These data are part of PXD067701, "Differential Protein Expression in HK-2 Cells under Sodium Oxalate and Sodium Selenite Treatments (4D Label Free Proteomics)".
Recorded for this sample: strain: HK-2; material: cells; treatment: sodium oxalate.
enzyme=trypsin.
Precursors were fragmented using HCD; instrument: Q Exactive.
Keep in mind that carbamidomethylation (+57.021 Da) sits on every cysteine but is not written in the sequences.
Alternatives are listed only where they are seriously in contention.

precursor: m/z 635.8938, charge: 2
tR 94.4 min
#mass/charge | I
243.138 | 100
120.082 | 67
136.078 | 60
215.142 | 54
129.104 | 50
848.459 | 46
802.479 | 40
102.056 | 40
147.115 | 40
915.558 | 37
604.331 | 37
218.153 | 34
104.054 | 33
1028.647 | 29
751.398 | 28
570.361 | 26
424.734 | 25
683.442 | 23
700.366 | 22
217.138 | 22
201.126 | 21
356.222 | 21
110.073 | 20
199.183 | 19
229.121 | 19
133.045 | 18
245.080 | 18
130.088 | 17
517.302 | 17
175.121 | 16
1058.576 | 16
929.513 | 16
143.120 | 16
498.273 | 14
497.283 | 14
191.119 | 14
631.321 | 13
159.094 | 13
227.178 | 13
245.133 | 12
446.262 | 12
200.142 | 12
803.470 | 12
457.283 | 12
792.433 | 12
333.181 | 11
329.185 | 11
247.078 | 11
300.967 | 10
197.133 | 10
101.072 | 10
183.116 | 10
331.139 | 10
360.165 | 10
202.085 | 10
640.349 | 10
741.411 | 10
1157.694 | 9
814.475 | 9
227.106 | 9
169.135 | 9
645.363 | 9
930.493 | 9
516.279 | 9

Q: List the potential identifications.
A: IEILSDVQLIK [near certain]

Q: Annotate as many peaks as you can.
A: 101.07 = imm Q, 102.06 = imm E, 129.10 = y1-H2O+, 130.09 = y1-NH3+, 147.12 = y1+, 215.14 = a2+, 243.14 = b2+, 356.22 = b3+, 802.48 = y7+, 915.56 = y8+, 1028.65 = y9+, 1157.69 = y10+

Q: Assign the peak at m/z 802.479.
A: The signal at m/z 802.479 corresponds to y7+, namely the last 7 residues (SDVQLIK), charge 1+.

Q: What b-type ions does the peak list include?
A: b2 and b3.

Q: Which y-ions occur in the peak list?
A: y1, y7, y8, y9 and y10.

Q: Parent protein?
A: Putative ribosomal protein uL10-like (RPLP0P6, Q8NHW5), residues 152 to 162; it is shared, with other genes numbering 1.